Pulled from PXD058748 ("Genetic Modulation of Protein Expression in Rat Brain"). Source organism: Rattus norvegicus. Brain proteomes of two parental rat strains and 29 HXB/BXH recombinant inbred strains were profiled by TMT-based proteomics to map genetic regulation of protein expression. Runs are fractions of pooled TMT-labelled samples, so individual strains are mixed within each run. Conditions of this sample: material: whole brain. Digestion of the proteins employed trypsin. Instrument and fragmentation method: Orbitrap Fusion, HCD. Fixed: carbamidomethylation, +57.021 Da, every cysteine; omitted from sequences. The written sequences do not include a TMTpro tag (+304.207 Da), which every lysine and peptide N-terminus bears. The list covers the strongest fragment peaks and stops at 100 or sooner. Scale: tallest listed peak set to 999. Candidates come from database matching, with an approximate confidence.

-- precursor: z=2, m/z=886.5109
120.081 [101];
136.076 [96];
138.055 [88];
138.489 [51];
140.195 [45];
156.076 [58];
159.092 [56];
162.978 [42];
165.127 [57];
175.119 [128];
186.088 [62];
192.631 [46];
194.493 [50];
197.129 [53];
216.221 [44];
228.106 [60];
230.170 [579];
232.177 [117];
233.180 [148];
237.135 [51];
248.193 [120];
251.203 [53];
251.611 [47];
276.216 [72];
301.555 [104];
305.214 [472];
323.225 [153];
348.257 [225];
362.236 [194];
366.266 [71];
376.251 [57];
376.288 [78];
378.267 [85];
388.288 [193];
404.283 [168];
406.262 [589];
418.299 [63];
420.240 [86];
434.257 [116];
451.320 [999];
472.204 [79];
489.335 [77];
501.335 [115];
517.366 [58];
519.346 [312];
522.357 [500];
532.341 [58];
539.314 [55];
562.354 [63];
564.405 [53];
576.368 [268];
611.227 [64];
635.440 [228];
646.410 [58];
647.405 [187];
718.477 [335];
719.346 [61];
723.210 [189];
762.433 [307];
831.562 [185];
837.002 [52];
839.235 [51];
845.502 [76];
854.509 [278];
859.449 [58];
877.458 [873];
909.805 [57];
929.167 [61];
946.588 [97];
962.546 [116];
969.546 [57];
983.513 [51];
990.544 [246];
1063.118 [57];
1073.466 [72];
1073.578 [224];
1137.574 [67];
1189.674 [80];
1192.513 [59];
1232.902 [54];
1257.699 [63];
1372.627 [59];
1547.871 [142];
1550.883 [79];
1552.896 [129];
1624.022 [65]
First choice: TLGADDIM(ox)LAK
Reliability: 99%
Alternative assignments: none found
Chemical formula: C65[13C]14H136N14[15N]4O24S | Monoisotopic mass: 1771.0047 Da | Error: +1.5 ppm | Matched intensity: 54% | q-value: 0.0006 | Taxon: Rattus norvegicus | Observed mass: 1771.007 Da | Residues the ladder does not order: none
Fragment ions: 305.21 -> cleaved tag, 378.27 -> a1, 406.26 -> b1, 451.32 -> y1, 501.34 -> b2-18, 519.35 -> b2, 522.36 -> y2, 576.37 -> b3, 635.44 -> y3, 647.41 -> b4, 718.48 -> y4-64, 762.43 -> b5, 831.56 -> y5-64, 854.51 -> precursor-64(2+), 859.45 -> b6-18, 877.46 -> b6, 946.59 -> y6-64, 962.55 -> a7, 990.54 -> b7, 1073.58 -> b8-64, 1137.57 -> b8, 1189.67 -> y9-64, 1257.70 -> b10-64